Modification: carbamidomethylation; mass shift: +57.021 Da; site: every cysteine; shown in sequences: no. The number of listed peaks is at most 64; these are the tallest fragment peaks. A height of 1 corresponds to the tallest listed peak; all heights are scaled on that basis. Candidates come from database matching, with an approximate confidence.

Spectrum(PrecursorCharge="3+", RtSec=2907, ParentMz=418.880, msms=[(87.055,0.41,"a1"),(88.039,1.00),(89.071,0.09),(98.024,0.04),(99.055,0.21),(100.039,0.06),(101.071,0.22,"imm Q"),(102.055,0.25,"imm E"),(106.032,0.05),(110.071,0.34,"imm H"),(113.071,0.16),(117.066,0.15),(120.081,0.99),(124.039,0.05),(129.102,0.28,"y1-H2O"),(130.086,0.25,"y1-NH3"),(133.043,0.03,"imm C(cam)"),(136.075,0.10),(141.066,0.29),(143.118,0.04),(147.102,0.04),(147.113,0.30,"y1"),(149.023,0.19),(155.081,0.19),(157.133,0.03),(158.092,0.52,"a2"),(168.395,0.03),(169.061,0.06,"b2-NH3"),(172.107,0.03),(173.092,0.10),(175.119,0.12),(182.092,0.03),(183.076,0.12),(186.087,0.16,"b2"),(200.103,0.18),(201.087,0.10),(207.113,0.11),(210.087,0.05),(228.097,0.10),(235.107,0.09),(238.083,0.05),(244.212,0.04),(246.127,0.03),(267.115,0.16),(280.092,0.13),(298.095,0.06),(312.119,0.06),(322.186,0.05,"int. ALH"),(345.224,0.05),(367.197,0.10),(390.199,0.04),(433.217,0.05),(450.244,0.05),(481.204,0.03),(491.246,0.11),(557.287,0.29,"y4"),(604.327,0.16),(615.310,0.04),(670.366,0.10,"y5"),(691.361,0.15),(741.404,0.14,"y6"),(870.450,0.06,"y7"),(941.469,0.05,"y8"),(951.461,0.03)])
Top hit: NAQAEALHCLK, 0.99
PTMs: only the fixed ones; Formula: C52H87N17O17S; Calculated monoisotopic mass: 1253.6187 Da; Intensity explained: 37%; Bond coverage: 7 of 10; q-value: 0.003; Observed mass: 1253.618 Da; Residues whose order the peaks leave open: N1-A2, H8-L10

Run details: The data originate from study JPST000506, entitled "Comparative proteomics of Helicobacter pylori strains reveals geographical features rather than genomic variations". Sample conditions: organism: Helicobacter pylori. Proteins were digested with trypsin.